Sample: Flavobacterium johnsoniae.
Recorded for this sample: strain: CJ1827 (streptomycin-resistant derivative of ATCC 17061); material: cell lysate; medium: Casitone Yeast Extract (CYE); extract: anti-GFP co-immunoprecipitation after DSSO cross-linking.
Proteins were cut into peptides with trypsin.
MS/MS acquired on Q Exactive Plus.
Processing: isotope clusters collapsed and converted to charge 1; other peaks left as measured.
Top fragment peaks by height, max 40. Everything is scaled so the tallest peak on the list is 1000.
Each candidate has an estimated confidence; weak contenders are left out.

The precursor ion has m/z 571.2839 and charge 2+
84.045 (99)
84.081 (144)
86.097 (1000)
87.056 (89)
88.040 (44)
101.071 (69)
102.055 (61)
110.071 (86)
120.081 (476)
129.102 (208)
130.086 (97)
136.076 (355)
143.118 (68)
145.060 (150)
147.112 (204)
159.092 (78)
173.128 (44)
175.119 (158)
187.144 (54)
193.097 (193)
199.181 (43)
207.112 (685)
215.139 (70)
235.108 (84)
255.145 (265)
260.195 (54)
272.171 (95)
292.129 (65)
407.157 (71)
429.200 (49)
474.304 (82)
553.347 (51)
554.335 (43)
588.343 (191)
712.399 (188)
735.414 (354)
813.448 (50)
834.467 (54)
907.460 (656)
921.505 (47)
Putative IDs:
#1 SFD(+57.02)FNSVLR: 75%
Observed mass: 1140.553 Da
Annotated peaks: 86.097 imm. L/I | 87.056 imm. N | 120.081 imm. F | 175.119 y1 | 207.112 a2 | 235.108 b2 | 407.157 b3 | 474.304 y4 | 588.343 y5 | 735.414 y6 | 907.460 y7